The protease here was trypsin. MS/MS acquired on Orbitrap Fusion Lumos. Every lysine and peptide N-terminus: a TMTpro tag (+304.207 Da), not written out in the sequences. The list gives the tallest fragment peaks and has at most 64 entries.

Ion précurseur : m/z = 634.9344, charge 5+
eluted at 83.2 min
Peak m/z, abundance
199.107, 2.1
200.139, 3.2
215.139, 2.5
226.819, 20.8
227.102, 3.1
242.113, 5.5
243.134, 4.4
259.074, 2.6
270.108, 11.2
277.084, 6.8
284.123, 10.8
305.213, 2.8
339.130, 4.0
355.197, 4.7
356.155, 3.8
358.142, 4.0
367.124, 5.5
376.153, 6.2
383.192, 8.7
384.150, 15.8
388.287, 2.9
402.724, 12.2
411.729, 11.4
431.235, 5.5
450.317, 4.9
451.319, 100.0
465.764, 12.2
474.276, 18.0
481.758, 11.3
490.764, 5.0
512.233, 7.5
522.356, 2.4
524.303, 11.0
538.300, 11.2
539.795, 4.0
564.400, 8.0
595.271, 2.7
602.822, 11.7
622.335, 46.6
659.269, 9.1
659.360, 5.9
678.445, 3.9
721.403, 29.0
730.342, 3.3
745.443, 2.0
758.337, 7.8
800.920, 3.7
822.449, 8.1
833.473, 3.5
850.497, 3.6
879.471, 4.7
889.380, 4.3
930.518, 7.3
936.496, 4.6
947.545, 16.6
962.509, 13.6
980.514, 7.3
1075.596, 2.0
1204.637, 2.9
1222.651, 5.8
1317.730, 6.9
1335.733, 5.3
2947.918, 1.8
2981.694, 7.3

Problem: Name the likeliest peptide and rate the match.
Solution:
1) TTDVTGTIELPEGVEM(ox)VMPGDNIK 0.90
2) TTDVTGTIELPEGVEMVM(ox)PGDNIK 0.05
Too few site-determining ions to place the modification firmly.

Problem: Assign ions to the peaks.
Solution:
  451.319 y1
  622.335 b3
  721.403 b4
  474.276 y6^2
  947.545 y6
  384.150 int(PGDN)
  962.509 b7-H2O
  465.764 y6-NH3^2
  270.108 int(PGD)
  284.123 int(PEG)
  659.269 int(PEGVEM(ox))
  383.192 int(PEGV)
  822.449 b5
  564.400 y2
  512.233 int(PEGVE)
  980.514 b7
  930.518 y6-NH3
  1317.730 b10-H2O
  277.084 int(EM(ox))
  376.153 int(VEM(ox))
  1222.651 b9
  1335.733 b10
  879.471 b6
  243.134 int(IE)
  539.795 y7^2
  358.142 int(VEM(ox)-H2O)
  678.445 y3
  850.497 y5
  833.473 y5-NH3
  227.102 int(PE)
  1204.637 b9-H2O
  305.213 whole tag
  259.074 int(EM(ox)-H2O)
  215.139 int(TI)
  199.107 int(PE-CO)
  1075.596 b8-H2O

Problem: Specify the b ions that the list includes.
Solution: b3, b4, b5, b6, b7, b9 and b10.

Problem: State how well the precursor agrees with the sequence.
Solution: That is an error of -0.9 ppm, since the calculated m/z is 634.9349.